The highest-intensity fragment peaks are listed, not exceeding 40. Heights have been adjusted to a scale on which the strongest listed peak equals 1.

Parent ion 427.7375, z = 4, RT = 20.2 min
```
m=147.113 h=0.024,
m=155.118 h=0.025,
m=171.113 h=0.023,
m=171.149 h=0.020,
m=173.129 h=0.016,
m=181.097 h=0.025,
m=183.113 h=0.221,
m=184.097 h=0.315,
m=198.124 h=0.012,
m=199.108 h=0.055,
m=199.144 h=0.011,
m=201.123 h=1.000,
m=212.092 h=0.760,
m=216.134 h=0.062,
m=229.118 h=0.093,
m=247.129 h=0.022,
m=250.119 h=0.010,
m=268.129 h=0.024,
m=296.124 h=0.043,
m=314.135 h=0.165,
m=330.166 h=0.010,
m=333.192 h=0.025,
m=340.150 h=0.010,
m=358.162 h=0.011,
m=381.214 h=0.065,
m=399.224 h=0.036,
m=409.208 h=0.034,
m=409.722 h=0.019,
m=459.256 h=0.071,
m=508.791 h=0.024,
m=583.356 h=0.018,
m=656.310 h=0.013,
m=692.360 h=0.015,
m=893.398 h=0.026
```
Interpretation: LKETGYVVERPSTTK (good)
Calculated mass: 1706.9203 Da
Explained intensity: 5%
Protein's organism: Homo sapiens
Observed mass: 1706.921 Da
Peak labels:
459.256,y8 2+
147.113,y1
508.791,y9 2+
409.722,y7 2+
692.360,b6

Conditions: The sample was obtained from Homo sapiens. FOXK2 immunoprecipitates digested by S-Trap with trypsin/LysC; OGT gel bands in-gel trypsin digested, C8 ZipTip cleanup. nanoAcquity UPLC C18 nanoLC on Orbitrap Fusion Lumos; HCD-product-dependent EThcD for FOXK2, HCD for OGT. Sample conditions: material: gel band of OGT protein; extract: SDS-PAGE in-gel trypsin digest. Proteins were digested with trypsin. Spectra were acquired by HCD fragmentation; the instrument was Orbitrap Fusion Lumos.